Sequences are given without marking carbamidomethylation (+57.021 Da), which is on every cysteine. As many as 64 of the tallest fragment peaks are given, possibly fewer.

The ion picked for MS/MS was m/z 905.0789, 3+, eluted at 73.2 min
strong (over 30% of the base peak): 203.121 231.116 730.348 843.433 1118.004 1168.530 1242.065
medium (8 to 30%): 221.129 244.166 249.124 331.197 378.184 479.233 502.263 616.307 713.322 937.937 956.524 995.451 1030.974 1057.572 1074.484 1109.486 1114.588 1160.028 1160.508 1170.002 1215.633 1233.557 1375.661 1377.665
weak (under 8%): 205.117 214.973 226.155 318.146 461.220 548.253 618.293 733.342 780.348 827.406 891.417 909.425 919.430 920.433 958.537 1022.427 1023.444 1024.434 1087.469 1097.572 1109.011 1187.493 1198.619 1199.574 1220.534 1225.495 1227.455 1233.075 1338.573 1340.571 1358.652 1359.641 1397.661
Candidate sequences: no reliable match
Neutral mass: 2712.215 Da

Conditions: Digestion of the proteins employed trypsin. Instrument: Q Exactive HF-X; fragmentation: HCD.